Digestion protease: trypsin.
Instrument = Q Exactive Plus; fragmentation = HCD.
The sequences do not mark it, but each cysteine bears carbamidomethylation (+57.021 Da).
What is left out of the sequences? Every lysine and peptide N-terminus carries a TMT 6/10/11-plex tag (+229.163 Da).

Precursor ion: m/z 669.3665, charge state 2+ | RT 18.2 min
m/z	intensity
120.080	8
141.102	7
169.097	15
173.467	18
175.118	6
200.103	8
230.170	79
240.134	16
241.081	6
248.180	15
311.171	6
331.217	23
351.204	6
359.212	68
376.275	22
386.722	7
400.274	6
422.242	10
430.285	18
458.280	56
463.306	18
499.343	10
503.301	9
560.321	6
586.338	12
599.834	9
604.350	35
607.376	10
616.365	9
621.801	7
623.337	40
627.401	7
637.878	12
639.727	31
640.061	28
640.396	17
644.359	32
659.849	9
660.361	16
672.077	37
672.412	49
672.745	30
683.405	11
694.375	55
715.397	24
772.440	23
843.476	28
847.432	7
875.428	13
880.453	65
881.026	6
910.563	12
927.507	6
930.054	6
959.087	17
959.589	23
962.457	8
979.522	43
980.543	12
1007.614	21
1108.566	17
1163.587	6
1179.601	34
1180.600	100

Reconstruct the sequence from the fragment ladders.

The precursor has m/z 669.3665 and charge 2+, which gives a neutral mass of 1336.718 Da.

y ions read from the C-terminal end; the starting point is water plus a proton (19.018):
y1 376.275: +357.257 = K(+229.16)
y2 463.306: +87.031 = S
y3 623.337: +160.031 = C(+57.02)
y4 694.375: +71.038 = A
y5 880.453: +186.078 = W
y6 979.522: +99.069 = V
Spacing between the final y ion and MH+: 358.20 = E with the terminal +229.16

Here is the b series, read from the N-terminus and starting from a proton (1.007):
b1 359.212: +358.205 = E with the terminal +229.16
b2 458.280: +99.068 = V
b3 644.359: +186.079 = W
b4 715.397: +71.038 = A
b5 875.428: +160.031 = C(+57.02)
b6 962.457: +87.029 = S
Gap from the last b ion to MH+ - H2O: 357.26 = K(+229.16)

The matched sequence, EVWACSK, has a theoretical mass of 1336.722 Da.

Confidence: 99%
What each peak is:
m/z 230.170: cleaved tag
m/z 331.217: a1
m/z 359.212: b1
m/z 376.275: y1
m/z 430.285: a2
m/z 458.280: b2
m/z 463.306: y2
m/z 616.365: a3
m/z 623.337: y3
m/z 644.359: b3
m/z 660.361: precursor-H2O^2+
m/z 694.375: y4
m/z 715.397: b4
m/z 847.432: a5
m/z 875.428: b5
m/z 880.453: y5
m/z 962.457: b6
m/z 979.522: y6